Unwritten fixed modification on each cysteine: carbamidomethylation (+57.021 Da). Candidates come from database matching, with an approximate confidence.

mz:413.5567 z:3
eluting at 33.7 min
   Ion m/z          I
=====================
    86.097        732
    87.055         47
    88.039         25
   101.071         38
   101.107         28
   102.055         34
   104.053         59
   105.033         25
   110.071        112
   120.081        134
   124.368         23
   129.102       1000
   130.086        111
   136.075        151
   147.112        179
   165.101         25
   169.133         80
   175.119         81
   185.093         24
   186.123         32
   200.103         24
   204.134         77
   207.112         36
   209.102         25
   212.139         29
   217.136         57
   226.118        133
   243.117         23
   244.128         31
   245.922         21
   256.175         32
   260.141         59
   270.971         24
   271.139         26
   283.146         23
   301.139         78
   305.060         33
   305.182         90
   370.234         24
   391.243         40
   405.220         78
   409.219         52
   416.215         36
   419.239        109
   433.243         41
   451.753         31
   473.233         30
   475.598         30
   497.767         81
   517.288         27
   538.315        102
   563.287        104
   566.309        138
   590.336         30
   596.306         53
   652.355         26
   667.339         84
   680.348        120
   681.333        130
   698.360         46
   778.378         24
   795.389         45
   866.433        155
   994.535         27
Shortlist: {"IMKAQAYQTGK": "high, 99%"}
Modified residues: none
Formula: C54H91N15O16S
Explained intensity: 60%
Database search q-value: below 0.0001
Precursor neutral mass: 1237.648 Da
Fragment assignments:
129.102: y1-H2O+
86.097: imm(L/I)
147.112: y1+
866.433: y8+
136.075: imm(Y)
130.086: y1-NH3+
563.287: y10++
305.182: y3+
667.339: y6+
497.767: y9++
204.134: y2+
104.053: imm(M)
217.136: a2+
596.306: y5+
795.389: y7+
433.243: y4+
101.071: imm(Q)
416.215: y4-NH3+
186.123: y2-H2O+
101.107: imm(K)
994.535: y9+
271.139: int AQA
778.378: y7-NH3+

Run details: Species in the dataset: Homo sapiens and Mus musculus. The digest was prepared with trypsin. What were the spectra measured on? Q Exactive.